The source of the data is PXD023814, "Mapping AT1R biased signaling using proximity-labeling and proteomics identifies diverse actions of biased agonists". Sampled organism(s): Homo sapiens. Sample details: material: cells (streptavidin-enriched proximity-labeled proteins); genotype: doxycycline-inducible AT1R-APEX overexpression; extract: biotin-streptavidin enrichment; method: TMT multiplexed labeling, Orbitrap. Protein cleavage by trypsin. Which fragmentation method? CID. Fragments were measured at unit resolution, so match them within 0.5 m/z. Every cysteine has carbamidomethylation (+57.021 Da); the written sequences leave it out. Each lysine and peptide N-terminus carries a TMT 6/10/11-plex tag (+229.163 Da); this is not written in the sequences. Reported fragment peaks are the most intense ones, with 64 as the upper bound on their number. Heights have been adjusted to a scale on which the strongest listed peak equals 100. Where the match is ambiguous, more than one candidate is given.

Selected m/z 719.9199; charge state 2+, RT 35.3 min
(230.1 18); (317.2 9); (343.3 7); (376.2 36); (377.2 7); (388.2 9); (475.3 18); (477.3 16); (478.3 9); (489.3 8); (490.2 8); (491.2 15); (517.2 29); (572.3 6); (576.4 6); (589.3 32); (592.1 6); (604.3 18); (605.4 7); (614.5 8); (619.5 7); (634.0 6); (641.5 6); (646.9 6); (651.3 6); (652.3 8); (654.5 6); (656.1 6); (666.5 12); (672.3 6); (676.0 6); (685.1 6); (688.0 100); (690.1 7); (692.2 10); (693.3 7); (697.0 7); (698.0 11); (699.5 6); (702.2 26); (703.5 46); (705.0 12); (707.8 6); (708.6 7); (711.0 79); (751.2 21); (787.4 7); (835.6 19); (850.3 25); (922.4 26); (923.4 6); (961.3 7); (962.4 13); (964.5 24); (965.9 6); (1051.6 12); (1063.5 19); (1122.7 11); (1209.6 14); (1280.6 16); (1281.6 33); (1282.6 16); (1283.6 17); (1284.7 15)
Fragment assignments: [(376.2, "y1"), (475.3, "y2"), (589.3, "y3"), (835.6, "y5"), (922.4, "y6"), (1051.6, "y7"), (1122.7, "y8"), (317.2, "b1"), (388.2, "b2"), (517.2, "b3"), (604.3, "b4"), (751.2, "b5"), (850.3, "b6"), (964.5, "b7"), (1063.5, "b8"), (572.3, "y3-NH3"), (489.3, "a3"), (711.0, "precursor-H2O(2+)"), (377.2, "y1 M+1"), (605.4, "b4 M+1"), (923.4, "y6 M+1")]
Candidate: SAESFVNVK
Conf.: confident
Precursor mass error: +1.3 ppm
Species: Homo sapiens
Residues the ladder does not order: none